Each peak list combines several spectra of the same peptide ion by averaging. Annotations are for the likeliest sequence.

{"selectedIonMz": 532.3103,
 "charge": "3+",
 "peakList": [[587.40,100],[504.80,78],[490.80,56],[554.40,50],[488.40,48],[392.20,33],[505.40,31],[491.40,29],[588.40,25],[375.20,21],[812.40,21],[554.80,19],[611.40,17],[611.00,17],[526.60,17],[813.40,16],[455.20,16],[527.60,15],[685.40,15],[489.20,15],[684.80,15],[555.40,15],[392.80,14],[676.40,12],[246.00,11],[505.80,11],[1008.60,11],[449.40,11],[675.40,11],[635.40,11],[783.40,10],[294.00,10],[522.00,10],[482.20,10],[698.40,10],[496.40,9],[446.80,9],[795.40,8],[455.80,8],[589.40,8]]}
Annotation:
y2	246.00
y3	375.20
y7^2	392.20
y8^2	449.40
b9^2	455.20
y4	488.40
y4 iso1	489.20
b10^2	504.80
precursor-H2O^3	526.60
b11^2	554.40
y5	587.40
y5 iso1	588.40
b12^2	611.00
y12^2	635.40
b13^2	675.40
y13^2	684.80
b7	698.40
y7	783.40
b8	812.40
b10	1008.60
Proposed peptides:
1. LLVDSGLNPVVLEAR, 0.99
Mods: none
Formula: C71H123N19O22
Explained intensity: 62%
Bond coverage: 9 of 14
Order not fixed by the main ion series: D4-L7, A14-R15

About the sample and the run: The biological material was derived from Danio rerio. Frag. method: CID. Fragment tolerance: 0.5 m/z.